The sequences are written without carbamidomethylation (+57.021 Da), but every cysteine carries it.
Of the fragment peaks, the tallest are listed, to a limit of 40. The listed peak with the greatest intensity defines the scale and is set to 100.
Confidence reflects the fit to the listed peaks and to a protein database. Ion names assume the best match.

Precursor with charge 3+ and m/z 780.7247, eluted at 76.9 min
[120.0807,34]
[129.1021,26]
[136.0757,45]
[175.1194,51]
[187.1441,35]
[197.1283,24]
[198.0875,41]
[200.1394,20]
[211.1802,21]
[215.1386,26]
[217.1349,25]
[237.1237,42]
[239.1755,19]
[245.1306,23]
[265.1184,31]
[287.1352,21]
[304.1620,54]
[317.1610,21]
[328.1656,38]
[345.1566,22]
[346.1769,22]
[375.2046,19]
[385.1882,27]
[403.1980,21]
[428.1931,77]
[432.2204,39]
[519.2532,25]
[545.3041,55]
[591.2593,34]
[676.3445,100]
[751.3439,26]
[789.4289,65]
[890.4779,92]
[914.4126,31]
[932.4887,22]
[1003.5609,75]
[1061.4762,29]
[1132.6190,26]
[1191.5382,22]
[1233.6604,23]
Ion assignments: imm(F) = 120.0807 | imm(Y) = 136.0757 | y1+ = 175.1194 | int. LT-CO = 187.1441 | int. LT-H2O = 197.1283 | b2+ = 198.0875 | int. LT = 215.1386 | int. PF-CO = 217.1349 | int. TY-CO = 237.1237 | int. PF = 245.1306 | int. TY = 265.1184 | y2-NH3+ = 287.1352 | y2+ = 304.1620 | a3+ = 317.1610 | int. PFT-H2O = 328.1656 | b3+ = 345.1566 | int. PFT = 346.1769 | b4-H2O+ = 428.1931 | y3+ = 432.2204 | y4+ = 545.3041 | b5-H2O+ = 591.2593 | y5+ = 676.3445 | y6+ = 789.4289 | y7+ = 890.4779 | y8+ = 1003.5609 | b11-NH3+ = 1191.5382 | y10+ = 1233.6604
Peptide: [Carbamyl]-GPFTYISPSNTELTLMIQER 0.99
Mods: carbamylation on the N-terminus
Elemental formula: C103H162N26O34S
Theoretical neutral mass: 2339.1467 Da
Mass error: +2.4 ppm
Backbone bonds with an ion: 11 of 19
Protein's organism: Homo sapiens
Observed mass: 2339.152 Da
Order not fixed by the main ion series: G1-P2, T4-N10, T11-E12

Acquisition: Sample species: Homo sapiens. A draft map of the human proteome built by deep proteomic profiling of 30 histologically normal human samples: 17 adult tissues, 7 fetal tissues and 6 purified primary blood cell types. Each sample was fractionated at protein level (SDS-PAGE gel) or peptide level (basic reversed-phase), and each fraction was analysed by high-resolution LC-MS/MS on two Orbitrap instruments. Recorded for this sample: clinical group: histologically normal; time: adult; material: monocytes; extract: basic reversed-phase peptide fractionation; method: basic reversed-phase fractionation, LTQ Orbitrap Elite; fraction: 02. The digesting enzyme was trypsin. These are HCD spectra.